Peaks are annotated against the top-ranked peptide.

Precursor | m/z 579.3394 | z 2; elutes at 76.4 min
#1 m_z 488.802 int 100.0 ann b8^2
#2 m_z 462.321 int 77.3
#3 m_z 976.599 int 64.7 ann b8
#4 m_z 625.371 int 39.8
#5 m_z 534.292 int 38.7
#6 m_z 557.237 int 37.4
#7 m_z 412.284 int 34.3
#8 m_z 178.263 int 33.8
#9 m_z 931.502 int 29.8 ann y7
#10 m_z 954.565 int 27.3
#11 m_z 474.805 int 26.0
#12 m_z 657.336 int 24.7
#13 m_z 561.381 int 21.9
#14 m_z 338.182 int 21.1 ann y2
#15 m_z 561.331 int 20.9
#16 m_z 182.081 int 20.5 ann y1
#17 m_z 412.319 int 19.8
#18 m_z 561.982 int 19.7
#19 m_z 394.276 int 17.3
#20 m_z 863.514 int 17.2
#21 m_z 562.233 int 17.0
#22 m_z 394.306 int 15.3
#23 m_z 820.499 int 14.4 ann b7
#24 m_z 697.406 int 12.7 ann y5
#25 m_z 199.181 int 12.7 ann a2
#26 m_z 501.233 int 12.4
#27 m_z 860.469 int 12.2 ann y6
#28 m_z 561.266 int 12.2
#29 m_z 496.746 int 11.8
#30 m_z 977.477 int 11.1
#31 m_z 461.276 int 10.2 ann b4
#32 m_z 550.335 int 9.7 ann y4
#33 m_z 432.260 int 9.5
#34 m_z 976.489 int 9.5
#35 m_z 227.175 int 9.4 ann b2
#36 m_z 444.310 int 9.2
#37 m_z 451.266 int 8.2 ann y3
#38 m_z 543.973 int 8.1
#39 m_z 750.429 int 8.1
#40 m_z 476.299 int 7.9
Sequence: LIAYFVLRY
Match confidence: confident
Competing matches: nothing close
PTMs: none; Formula: C59H88N12O12; Theoretical neutral mass: 1156.6645 Da; Mass error: -0.2 ppm; Matched intensity: 36%; Bond coverage: 7 of 8; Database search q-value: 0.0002; Taxon: Homo sapiens; Order not shown by the fragments: none

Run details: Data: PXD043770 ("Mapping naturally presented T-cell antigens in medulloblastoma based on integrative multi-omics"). The biological source of the sample is Homo sapiens. Sample details: material: brain tumor tissue; clinical group: medulloblastoma; extract: HLA class I immunoprecipitation (W6/32). Digestion: none; peptides measured without protease treatment. Instrument: Orbitrap Fusion Lumos, CID.